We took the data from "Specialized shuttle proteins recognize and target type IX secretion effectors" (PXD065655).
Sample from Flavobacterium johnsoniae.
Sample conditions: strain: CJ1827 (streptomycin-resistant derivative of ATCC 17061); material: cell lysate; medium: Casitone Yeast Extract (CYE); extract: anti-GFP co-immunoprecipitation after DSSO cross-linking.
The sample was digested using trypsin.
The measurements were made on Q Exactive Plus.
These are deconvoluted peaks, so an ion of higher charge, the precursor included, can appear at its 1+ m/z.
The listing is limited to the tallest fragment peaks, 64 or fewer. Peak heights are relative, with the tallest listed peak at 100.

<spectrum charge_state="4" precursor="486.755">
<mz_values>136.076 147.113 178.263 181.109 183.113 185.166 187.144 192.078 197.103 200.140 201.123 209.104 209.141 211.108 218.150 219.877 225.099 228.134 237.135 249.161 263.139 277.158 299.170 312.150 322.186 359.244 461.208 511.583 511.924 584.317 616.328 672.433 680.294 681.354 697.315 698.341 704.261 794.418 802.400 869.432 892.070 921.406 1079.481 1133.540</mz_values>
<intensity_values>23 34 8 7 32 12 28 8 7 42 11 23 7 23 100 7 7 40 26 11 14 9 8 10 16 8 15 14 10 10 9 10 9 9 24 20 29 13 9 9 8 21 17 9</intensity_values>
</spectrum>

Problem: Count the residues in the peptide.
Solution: 17 residues long.

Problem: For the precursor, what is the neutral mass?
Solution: Result 1942.991 Da; calc: (m/z − 1.00728) × 4.

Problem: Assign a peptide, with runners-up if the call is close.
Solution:
#1 LNLAHVYLVSHNYSDAK (very high, 99%)

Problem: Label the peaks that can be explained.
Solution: 147.113 y1 | 218.150 y2 | 697.315 y6 | 921.406 y8 | 461.208 y8 2+ | 698.341 y12 2+ | 511.583 y13 3+ | 802.400 y14 2+ | 228.134 b2 | 201.123 y2-NH3 | 680.294 y6-NH3 | 211.108 b2-NH3 | 794.418 b7-NH3 | 200.140 a2 | 181.109 internal-AH-CO | 197.103 internal-SH-CO | 209.104 internal-AH | 209.141 internal-HV-CO | 225.099 internal-SH | 237.135 internal-HV | 263.139 internal-VY | 299.170 internal-NLA | 322.186 internal-LAH | 136.076 Y immonium

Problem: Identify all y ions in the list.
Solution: y1, y2, y6, y8, y12, y13 and y14.

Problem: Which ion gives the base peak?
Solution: The ion y2 gives the peak at m/z 218.150; it corresponds to the last 2 residues (AK), charge 1+.

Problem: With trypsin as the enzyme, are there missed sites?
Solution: No, none.